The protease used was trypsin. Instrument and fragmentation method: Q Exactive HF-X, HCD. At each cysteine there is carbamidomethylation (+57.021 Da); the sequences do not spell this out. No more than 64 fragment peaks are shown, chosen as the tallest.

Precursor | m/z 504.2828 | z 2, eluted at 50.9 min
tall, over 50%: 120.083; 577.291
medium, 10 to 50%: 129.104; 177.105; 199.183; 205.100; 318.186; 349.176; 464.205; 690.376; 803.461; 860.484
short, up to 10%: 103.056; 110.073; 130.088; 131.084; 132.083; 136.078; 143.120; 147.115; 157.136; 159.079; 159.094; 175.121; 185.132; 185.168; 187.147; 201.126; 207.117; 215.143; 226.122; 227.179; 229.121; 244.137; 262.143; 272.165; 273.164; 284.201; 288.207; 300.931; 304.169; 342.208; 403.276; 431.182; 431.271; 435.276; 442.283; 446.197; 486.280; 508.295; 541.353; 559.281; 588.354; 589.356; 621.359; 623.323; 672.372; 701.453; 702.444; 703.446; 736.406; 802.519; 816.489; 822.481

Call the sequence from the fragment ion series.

The precursor ion at m/z 504.2828 carries charge 2+, so its neutral mass is 1006.551 Da.

From a start of water plus a proton (19.018), the y ions read from the C-terminal end:
y1 147.115: +128.097 = K
y2 262.143: +115.028 = D
y3 349.176: +87.033 = S
y4 464.205: +115.029 = D
y5 577.291: +113.086 = L/I
y6 690.376: +113.085 = L/I
y7 803.461: +113.085 = L/I
y8 860.484: +57.023 = G
MH+ minus the last y ion: 147.07 = F

The b series is read from the N-terminus and starts from a proton (1.007):
b2 205.100: +204.093 = possibly F + G (order not shown)
b3 318.186: +113.086 = L/I
b4 431.271: +113.085 = L/I

Sequence matched: FGLILDSDK (theoretical mass 1006.534 Da). The masses do not tell L from I, so that choice is not read from the ladders.

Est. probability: 0.99
Annotation: 120.083 (imm. F) | 577.291 (y5) | 690.376 (y6) | 205.100 (b2) | 860.484 (y8) | 318.186 (b3) | 349.176 (y3) | 464.205 (y4) | 177.105 (a2) | 199.183 (LI-CO internal) | 803.461 (y7) | 129.104 (y1-H2O) | 227.179 (LI internal) | 147.115 (y1) | 262.143 (y2) | 403.276 (a4) | 284.201 (GLI internal) | 130.088 (y1-NH3) | 431.182 (LDSD internal) | 229.121 (LD internal) | 201.126 (LD-CO internal) | 559.281 (y5-H2O) | 342.208 (ILD internal) | 446.197 (y4-H2O) | 431.271 (b4) | 672.372 (y6-H2O)